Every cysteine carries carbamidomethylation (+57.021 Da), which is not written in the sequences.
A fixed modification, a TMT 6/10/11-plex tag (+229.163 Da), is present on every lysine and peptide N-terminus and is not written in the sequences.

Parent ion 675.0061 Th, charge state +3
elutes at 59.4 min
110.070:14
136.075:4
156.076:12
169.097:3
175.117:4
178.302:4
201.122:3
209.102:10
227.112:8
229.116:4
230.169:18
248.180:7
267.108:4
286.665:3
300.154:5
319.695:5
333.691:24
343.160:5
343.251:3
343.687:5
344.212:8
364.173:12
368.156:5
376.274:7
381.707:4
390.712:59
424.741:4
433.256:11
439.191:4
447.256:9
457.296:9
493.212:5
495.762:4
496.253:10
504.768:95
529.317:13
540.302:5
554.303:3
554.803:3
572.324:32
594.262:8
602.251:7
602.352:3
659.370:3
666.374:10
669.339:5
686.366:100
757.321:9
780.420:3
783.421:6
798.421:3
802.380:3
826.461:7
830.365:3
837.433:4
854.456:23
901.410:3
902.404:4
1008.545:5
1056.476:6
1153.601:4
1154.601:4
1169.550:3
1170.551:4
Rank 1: NIDNPAIADIYTEHAH
Confidence in the match: 50%
Alternative assignments: NIDNPALADIYTEHAH 50%
I/L variants: identical fragment masses.
Precursor neutral mass: 2021.996 Da
Assigned peaks under the best match: 110.07 -> H immonium | 136.08 -> Y immonium | 156.08 -> y1 | 169.10 -> internal PA | 201.12 -> internal ID-CO | 209.10 -> y2-H2O | 227.11 -> y2 | 229.12 -> internal ID | 230.17 -> whole tag | 267.11 -> internal EH | 300.15 -> internal IAD | 343.16 -> internal IDN | 344.21 -> b1 | 364.17 -> y3 | 368.16 -> internal TEH | 439.19 -> internal TEHA | 457.30 -> b2 | 493.21 -> y4 | 554.30 -> b3-H2O | 572.32 -> b3 | 594.26 -> y5 | 686.37 -> b4 | 757.32 -> y6 | 783.42 -> b5 | 826.46 -> a6 | 837.43 -> b6-NH3 | 854.46 -> b6 | 1056.48 -> y9 | 1153.60 -> b9 | 1154.60 -> b9+i | 1169.55 -> y10 | 1170.55 -> y10+i

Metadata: Species in the dataset: Homo sapiens and Mus musculus. Sample conditions: method: TMT isobaric labelling, high pH reversed-phase fractionation, nanoLC-MS/MS DDA; fraction: fraction 7. The proteins had been digested by trypsin. Fragmentation mode: HCD.